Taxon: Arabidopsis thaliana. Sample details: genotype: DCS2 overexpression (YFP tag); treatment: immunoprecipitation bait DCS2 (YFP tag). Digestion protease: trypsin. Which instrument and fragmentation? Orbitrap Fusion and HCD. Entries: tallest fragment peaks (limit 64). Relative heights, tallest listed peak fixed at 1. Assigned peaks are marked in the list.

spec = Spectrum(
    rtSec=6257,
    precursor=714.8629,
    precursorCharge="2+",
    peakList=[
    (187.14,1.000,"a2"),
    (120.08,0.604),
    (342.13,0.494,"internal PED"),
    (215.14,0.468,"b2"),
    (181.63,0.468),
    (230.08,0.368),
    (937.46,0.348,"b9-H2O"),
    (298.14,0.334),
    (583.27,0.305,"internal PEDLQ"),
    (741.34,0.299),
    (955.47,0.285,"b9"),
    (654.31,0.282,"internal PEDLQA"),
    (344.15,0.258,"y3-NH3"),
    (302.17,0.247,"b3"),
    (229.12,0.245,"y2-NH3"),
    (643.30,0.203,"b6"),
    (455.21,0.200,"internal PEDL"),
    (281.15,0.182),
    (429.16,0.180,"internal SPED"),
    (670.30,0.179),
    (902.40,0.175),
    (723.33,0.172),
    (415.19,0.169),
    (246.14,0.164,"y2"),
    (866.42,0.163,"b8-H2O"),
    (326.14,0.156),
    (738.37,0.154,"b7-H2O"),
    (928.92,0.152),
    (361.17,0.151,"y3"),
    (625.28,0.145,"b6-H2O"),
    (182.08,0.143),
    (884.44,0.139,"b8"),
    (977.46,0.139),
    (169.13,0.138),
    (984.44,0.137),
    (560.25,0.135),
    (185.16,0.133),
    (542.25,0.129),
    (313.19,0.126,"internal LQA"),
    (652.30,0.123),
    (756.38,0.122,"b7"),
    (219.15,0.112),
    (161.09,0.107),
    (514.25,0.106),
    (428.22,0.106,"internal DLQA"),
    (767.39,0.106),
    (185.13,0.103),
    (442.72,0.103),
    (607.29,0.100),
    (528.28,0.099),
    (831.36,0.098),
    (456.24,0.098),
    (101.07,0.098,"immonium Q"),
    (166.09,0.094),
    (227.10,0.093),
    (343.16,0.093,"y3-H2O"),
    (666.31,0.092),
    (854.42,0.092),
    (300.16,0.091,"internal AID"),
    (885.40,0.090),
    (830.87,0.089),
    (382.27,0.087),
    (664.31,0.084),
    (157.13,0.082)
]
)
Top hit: TISPEDLQAIDNL (very strong)
Modifications: none
Theoretical neutral mass: 1427.7144 Da
Organism: Arabidopsis thaliana
Termini: one end was not made by the enzyme
Order not fixed by the main ion series: T1-I2, P4-D6, N12-L13